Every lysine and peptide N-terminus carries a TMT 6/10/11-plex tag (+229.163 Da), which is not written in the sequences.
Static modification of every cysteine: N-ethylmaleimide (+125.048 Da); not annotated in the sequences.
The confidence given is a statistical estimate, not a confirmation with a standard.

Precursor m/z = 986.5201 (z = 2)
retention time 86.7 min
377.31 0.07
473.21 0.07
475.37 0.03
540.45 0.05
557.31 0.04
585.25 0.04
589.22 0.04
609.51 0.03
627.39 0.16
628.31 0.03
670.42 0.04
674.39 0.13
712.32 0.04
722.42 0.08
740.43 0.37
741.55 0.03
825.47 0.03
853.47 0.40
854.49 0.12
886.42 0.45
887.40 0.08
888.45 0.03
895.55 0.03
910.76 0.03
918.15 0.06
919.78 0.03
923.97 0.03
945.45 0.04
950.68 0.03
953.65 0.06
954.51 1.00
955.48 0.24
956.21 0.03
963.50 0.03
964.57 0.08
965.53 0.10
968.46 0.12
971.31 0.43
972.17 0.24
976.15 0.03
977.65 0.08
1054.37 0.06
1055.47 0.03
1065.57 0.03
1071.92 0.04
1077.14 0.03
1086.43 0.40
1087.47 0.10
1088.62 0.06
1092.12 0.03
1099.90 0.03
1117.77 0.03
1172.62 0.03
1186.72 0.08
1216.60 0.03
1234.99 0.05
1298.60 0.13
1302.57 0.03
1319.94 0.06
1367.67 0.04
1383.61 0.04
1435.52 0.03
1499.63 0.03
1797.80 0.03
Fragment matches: 674.39 y(6) | 886.42 y(8) +PD | 1302.57 y(12) | 557.31 b(2) +CV | 670.42 b(3) +L | 971.31 b(6) +TTV | 1086.43 b(7) +D | 1298.60 b(9) +PD | 1797.80 b(14) | 953.65 b(6)-H2O | 977.65 precursor-H2O++ | 887.40 y(8) isotope | 972.17 b(6) isotope | 1087.47 b(7) isotope
ID: CVLTTVDPDTGIIDR, fairly confident
Intensity explained: 35%; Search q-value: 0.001; Stretches of unproven order: C1-V2, T4-V6, P8-D9, T10-D14

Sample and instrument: The material is from Mus musculus. Peptides were generated by digestion with trypsin. MS2 spectra: CID, acquired on LTQ Orbitrap Velos. Fragment tolerance: 0.5 m/z.